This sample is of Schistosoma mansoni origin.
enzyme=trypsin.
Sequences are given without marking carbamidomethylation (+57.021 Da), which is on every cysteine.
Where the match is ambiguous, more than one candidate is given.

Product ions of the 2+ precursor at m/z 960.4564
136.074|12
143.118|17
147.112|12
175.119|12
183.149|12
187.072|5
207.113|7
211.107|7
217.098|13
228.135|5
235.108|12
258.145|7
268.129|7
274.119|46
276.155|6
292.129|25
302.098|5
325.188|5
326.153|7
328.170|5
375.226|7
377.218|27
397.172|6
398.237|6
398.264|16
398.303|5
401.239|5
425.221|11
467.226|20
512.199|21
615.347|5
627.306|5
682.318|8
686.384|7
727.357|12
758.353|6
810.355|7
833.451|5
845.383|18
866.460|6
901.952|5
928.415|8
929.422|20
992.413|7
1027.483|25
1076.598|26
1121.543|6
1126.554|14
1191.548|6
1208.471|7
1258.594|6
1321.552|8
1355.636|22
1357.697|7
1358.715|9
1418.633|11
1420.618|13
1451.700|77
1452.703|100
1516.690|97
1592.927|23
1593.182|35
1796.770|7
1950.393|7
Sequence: FSGIPPMVVM[Oxidation]YSQYER
Est. probability: 0.95
Could also be: none
PTMs: oxidation on M10
Formula: C87H130N20O25S2
Calculated monoisotopic mass: 1918.8957 Da
Explained intensity: 46%
Cleavages seen: 9 of 15
Observed mass: 1918.898 Da
Residues whose order the peaks leave open: F1-S2, P6-V9, S12-Q13, Y14-E15
Fragment annotation: 136.074 (immonium Y), 175.119 (y1), 207.113 (a2), 217.098 (b2-H2O), 235.108 (b2), 258.145 (internal SGI), 274.119 (b3-H2O), 292.129 (b3), 326.153 (internal PPM), 328.170 (internal PMV), 425.221 (internal PPMV), 467.226 (y3), 682.318 (y5), 758.353 (y12++), 845.383 (y6), 928.415 (y7-CH4SO), 992.413 (y7), 1027.483 (y8-CH4SO), 1126.554 (y9-CH4SO), 1418.633 (y11), 1451.700 (y12-CH4SO), 1452.703 (y12-CH4SO iso1)